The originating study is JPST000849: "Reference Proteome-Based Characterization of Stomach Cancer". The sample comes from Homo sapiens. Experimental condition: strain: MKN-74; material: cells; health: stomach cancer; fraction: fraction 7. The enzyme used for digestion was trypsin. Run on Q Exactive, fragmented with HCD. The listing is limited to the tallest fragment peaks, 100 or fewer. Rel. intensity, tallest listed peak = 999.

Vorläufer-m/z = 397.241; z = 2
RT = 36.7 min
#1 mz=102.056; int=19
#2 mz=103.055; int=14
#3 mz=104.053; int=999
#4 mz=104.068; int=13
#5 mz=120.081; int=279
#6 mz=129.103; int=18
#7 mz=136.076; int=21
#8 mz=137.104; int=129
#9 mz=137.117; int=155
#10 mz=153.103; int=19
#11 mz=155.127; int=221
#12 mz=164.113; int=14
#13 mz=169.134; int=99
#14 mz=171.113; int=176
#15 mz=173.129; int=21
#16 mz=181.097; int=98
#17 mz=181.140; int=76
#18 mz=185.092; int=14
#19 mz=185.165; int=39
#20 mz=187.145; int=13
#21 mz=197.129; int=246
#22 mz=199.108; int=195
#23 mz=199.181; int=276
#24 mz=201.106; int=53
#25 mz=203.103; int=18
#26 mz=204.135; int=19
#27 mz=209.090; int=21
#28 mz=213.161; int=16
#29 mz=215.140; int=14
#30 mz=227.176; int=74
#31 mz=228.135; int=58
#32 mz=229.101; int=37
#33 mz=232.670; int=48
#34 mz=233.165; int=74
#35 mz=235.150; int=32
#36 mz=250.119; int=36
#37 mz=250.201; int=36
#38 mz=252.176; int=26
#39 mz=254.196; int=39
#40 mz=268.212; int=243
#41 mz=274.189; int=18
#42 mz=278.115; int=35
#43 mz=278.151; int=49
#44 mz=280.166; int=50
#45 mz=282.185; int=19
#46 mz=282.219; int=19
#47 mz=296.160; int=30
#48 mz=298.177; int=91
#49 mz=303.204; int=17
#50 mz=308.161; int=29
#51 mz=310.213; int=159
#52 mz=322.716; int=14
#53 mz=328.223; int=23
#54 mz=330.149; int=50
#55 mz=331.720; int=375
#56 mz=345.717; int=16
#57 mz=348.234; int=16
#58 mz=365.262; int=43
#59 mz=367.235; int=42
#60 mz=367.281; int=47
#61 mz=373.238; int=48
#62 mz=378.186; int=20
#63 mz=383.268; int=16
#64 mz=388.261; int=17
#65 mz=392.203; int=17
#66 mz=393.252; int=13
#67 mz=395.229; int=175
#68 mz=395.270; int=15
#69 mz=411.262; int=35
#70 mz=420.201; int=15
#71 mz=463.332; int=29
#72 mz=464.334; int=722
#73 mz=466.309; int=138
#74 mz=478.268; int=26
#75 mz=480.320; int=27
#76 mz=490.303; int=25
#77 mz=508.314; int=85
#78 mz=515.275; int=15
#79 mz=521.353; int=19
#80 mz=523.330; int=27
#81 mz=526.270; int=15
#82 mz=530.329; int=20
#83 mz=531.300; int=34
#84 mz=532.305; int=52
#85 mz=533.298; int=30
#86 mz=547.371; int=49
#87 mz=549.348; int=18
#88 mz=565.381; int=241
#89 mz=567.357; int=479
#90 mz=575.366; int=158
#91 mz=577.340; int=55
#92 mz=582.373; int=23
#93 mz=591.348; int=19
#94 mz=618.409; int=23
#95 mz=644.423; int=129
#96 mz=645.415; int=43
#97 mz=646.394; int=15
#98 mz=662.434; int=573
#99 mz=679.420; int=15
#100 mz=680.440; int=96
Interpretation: MPTPVIK(+8) (confidence 99%)
PTMs: a heavy SILAC label on K7
Explained intensity: 64%
Bond coverage: 6 of 6
Precursor neutral mass: 792.467 Da
What each peak is:
104.053: immonium M
137.117: y1-H2O
155.127: y1
169.134: int. PV-CO
171.113: int. PT-CO
181.097: int. PT-H2O
185.165: int. VI-CO
197.129: int. PV
199.108: int. PT
201.106: a2
213.161: int. VI
229.101: b2
232.670: y4 2+
250.201: y2-H2O
268.212: y2
274.189: y5-H2O 2+
278.151: int. PTP-H2O
280.166: int. TPV-H2O
296.160: int. PTP
298.177: int. TPV
310.213: int. PVI
322.716: y6-H2O 2+
330.149: b3
331.720: y6 2+
367.281: y3
395.229: int. PTPV
411.262: int. TPVI
464.334: y4
508.314: int. PTPVI
526.270: b5
547.371: y5-H2O
565.381: y5
644.423: y6-H2O
662.434: y6